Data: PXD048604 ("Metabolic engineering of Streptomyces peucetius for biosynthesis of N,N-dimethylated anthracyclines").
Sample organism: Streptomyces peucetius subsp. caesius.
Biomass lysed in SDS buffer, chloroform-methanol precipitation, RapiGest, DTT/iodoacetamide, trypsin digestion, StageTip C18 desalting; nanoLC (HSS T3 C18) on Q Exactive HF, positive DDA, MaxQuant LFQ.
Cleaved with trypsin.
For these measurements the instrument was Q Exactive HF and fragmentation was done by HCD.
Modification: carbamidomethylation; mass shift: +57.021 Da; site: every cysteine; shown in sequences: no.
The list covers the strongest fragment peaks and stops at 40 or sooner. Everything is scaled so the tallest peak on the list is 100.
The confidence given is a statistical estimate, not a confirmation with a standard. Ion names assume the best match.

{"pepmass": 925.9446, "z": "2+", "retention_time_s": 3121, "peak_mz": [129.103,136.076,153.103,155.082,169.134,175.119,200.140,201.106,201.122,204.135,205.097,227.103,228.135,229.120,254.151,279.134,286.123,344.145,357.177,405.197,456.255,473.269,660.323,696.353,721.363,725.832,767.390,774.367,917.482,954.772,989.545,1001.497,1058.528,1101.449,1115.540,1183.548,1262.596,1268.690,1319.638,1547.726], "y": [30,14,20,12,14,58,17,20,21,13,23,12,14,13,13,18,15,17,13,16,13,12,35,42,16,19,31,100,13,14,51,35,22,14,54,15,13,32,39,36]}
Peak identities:
* 175.119 = y1 +R
* 696.353 = y6
* 767.390 = y7 +A
* 1001.497 = y9 +PH
* 1058.528 = y10 +G
* 1115.540 = y11 +G
* 1262.596 = y12 +F
* 1319.638 = y13 +G
* 660.323 = y13²⁺
* 725.832 = y14²⁺ +M
* 1547.726 = y15 +P
* 774.367 = y15²⁺
* 205.097 = b2 +FG
* 155.082 = internal GP
* 254.151 = internal GVP
* 286.123 = internal PMG
* 136.076 = imm. Y
Rank 1: FGVPMGFGGPHAGYMAVR
Posterior probability: 99%
Competing matches: -
Mods: none
Molecular formula: C85H123N23O20S2
Calculated mass: 1849.8756 Da
Explained intensity: 57%
Bond coverage: 11 of 17
From protein: Glycine dehydrogenase (decarboxylating) (gcvP, A0ABY6I1X6)
Taxon: Streptomyces peucetius